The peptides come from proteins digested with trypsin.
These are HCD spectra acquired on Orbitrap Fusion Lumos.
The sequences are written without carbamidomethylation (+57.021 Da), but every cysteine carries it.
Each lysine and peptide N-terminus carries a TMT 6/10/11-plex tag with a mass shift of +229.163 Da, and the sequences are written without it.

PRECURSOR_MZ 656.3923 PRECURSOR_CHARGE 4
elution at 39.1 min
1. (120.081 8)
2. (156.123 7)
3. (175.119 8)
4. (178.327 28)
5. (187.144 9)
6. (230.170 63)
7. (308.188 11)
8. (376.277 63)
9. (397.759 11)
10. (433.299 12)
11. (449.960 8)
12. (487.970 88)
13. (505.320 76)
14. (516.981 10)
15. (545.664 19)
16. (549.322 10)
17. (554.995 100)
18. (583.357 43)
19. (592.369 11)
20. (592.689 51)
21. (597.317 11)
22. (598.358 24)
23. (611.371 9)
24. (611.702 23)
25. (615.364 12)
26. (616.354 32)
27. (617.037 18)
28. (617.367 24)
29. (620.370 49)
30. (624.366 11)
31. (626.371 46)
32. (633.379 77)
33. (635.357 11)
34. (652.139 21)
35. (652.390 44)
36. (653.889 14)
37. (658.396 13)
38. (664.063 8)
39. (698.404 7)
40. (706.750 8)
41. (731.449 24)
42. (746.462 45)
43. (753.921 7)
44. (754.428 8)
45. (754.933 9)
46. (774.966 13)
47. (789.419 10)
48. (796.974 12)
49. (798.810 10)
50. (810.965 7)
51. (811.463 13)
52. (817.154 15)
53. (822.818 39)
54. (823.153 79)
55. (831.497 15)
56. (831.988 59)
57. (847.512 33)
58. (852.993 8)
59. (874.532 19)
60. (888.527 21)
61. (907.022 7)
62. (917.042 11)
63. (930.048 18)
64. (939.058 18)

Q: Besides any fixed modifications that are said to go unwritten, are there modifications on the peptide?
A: No modification to report.

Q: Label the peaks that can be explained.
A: 376.277 y1 +K; 505.320 y2 +E; 633.379 y3 +Q; 746.462 y4 +L; 847.512 y5 +T; 731.449 b7^2; 487.970 b7^3; 774.966 b8^2 +S; 516.981 b8^3; 831.988 b9^2 +N; 554.995 b9^3; 888.527 b10^2 +L; 592.689 b10^3; 939.058 b11^2 +T; 626.371 b11^3; 664.063 b12^3 +L; 706.750 b13^3 +Q; 615.364 y3-18; 616.354 y3-17; 308.188 y3-18^2; 930.048 b11-18^2; 652.139 parent-17^4; 230.170 intact tag; 652.390 parent-17^4 M+1

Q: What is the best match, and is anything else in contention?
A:
1. SKSVKEDSNLTLQEK [99%]

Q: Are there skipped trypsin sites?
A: 2 found, after K2 and K5.

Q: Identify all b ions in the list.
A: b7, b8, b9, b10, b11, b12 and b13.

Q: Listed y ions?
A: y1, y2, y3, y4 and y5.